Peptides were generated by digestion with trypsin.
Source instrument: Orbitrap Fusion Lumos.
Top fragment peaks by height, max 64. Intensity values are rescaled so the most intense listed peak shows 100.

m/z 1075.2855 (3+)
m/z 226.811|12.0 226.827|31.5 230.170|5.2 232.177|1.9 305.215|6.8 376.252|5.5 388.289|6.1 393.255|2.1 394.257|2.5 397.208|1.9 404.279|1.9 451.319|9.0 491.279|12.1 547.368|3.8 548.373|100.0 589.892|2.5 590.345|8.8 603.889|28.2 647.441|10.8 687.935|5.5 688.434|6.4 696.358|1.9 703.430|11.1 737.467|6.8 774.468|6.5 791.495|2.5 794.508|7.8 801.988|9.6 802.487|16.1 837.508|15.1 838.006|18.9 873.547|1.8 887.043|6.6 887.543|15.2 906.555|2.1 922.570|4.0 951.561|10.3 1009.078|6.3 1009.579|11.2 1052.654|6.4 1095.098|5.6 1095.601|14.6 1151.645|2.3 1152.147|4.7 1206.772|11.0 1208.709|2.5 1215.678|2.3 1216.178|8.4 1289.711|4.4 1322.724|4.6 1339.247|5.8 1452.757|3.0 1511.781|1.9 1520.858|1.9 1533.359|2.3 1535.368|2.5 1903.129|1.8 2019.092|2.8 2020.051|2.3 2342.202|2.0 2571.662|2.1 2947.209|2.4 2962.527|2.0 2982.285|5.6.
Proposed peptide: [+304.2071]-ADVLAK[+304.2071]PAVEAVEN[+0.9840]GDIQFVPK[+304.2071]
Confidence in the match: 99%
Elemental formula: C128[13C]21H242N28[15N]6O43
Theoretical neutral mass: 3222.8322 Da
Precursor mass error: +0.8 ppm
Backbone bonds with an ion: 19 of 21
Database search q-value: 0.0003
Observed mass: 3222.835 Da
Order not shown by the fragments: P7-A8, G15-D16
Peak annotations:
- 305.215: intact tag
- 376.252: b1
- 397.208: int. PAVE
- 451.319: y1
- 491.279: b2
- 548.373: y2
- 590.345: b3
- 603.889: b6++
- 647.441: y3
- 687.935: b8++
- 688.434: b8++ 13C
- 703.430: b4
- 737.467: b9++
- 774.468: b5
- 794.508: y4
- 801.988: b10++
- 802.487: b10++ 13C
- 837.508: b11++
- 838.006: b11++ 13C
- 887.043: b12++
- 922.570: y5
- 951.561: b13++
- 1009.078: b14++
- 1009.579: b14++ 13C
- 1095.098: b16++
- 1095.601: b16++ 13C
- 1151.645: b17++
- 1152.147: b17++ 13C
- 1206.772: b6
- 1215.678: b18++
- 1322.724: y9